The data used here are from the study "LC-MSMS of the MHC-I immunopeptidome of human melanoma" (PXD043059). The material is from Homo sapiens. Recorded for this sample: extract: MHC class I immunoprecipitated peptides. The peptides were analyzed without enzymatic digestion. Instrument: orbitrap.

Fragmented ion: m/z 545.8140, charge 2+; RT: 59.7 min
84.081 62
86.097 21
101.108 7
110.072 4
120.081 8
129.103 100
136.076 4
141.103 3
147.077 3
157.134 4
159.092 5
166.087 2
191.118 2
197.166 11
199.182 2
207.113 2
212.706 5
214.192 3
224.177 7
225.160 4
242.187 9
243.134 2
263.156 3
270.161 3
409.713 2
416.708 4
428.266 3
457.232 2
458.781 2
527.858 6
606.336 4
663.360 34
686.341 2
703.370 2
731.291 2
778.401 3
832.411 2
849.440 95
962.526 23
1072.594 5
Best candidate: KLWGGRFVGA (prob. 99%)
Modified residues: none
Formula: C52H79N15O11
Explained intensity: 64%
Cleavages seen: 5 of 9
Order not shown by the fragments: G5-V8, G9-A10
Assigned peaks:
- y2, 147.077
- y6, 606.336
- y7, 663.360
- y8, 849.440
- y9, 962.526
- b2, 242.187
- b3, 428.266
- y8-NH3, 832.411
- y8-NH3(2+), 416.708
- b2-H2O, 224.177
- b2-NH3, 225.160
- a1, 101.108
- a2, 214.192
- internal WGGR, 457.232
- imm. K-NH3, 84.081
- imm. L/I, 86.097
- imm. F, 120.081
- imm. W, 159.092